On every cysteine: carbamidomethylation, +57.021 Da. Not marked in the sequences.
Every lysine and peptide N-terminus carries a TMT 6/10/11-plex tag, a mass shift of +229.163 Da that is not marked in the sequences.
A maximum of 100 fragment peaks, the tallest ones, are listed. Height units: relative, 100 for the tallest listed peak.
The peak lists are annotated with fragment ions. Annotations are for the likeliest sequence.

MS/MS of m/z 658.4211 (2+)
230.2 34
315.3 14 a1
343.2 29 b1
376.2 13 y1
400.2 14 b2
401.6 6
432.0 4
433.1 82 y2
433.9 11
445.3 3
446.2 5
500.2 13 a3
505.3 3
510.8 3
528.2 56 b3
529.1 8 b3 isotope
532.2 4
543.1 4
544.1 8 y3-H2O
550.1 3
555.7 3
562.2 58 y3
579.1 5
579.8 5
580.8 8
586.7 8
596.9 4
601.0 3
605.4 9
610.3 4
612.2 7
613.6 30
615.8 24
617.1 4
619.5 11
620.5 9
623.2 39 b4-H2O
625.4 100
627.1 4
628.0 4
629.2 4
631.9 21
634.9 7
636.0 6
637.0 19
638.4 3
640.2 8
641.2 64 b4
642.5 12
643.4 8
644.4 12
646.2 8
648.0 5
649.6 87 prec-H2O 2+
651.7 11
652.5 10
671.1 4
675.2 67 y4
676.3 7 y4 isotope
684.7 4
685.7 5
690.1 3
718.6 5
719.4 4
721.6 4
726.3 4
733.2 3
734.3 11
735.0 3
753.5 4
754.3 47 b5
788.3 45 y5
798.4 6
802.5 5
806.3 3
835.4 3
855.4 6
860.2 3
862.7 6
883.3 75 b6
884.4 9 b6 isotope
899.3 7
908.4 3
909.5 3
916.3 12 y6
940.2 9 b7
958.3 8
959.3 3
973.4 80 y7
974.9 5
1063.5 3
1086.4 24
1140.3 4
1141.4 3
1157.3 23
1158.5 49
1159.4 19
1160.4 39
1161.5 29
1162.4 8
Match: LGQIIEGK
Match probability: 99%
Runners-up: none
Formula: C54[13C]8H108N12[15N]2O16
Matched intensity: 52%
Bonds covered: 7 of 7
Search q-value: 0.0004
Source protein: Zinc finger protein ZPR1 (Zpr1, Q62384)
Taxon: Mus musculus
Measured neutral mass: 1314.828 Da

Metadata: Species sampled: Mus musculus. The protein sample was treated with trypsin for digestion. Frag. method: CID. Fragments were measured at unit resolution, so match them within 0.5 m/z.